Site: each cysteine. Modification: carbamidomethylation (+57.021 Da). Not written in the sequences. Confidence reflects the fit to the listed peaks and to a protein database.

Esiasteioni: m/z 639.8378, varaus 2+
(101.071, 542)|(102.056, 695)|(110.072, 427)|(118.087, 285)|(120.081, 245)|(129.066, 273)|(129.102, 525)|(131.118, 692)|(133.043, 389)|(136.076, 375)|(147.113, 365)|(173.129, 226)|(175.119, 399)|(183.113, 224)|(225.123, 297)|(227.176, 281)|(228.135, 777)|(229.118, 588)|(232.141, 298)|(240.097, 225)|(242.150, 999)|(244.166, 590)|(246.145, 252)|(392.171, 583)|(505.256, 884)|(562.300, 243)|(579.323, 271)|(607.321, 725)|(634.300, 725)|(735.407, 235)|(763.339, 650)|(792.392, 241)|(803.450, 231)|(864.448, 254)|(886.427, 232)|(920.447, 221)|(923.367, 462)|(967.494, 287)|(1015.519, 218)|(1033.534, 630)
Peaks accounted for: [(118.087, "y1"), (246.145, "y2"), (242.150, "b2"), (607.321, "b5"), (803.450, "b7"), (1033.534, "b9"), (228.135, "y2-H2O"), (229.118, "y2-NH3"), (792.392, "y7-NH3"), (920.447, "y8-H2O"), (225.123, "b2-NH3"), (1015.519, "b9-H2O"), (579.323, "a5"), (101.071, "immonium Q"), (102.056, "immonium E"), (110.072, "immonium H")]
First choice: LQVEHPVTEQV
Match confidence: firm
Mods: none
Error: -0.4 ppm
Cleavages seen: 5 of 10
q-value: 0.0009
Source protein: 3-methylcrotonyl-CoA carboxylase, putative (Tb08.10K10.840, Q57YQ4)
Residues: 304-314
Observed mass: 1277.661 Da
Residues whose order the peaks leave open: L1-Q2, V3-H5, P6-V7, T8-E9

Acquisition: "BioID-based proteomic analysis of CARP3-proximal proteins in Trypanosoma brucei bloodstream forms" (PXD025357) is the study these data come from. Organism(s): Trypanosoma brucei. Digestion of the proteins employed trypsin. Spectra from Q Exactive. These are deconvoluted peaks, so an ion of higher charge, the precursor included, can appear at its 1+ m/z.